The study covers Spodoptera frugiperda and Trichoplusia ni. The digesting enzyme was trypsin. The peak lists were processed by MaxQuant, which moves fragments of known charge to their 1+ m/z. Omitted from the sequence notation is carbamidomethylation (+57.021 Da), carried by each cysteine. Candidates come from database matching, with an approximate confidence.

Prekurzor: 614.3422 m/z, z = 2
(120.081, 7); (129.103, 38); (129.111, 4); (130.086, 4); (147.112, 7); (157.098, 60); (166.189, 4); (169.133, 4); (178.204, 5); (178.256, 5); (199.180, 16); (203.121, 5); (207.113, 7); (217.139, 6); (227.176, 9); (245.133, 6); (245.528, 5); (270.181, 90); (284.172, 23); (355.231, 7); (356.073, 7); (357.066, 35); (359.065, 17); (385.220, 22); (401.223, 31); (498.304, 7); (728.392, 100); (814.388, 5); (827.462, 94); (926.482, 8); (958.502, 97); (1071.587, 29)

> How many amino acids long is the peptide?
Residues: 10.

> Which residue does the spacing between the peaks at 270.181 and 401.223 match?
The gap equals 131.042 and corresponds to methionine (M), which has a residue mass of 131.040.

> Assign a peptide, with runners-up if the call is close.
(carb)-LLMVTEITHK
Est. probability: 90%

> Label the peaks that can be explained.
a1 (129.10) | y1-NH3 (130.09) | y1 (147.11) | b1 (157.10) | internal LM-CO (217.14) | internal LM (245.13) | b2 (270.18) | y2 (284.17) | y3 (385.22) | b3 (401.22) | y4 (498.30) | y6 (728.39) | y7 (827.46) | y8 (958.50) | y9 (1071.59)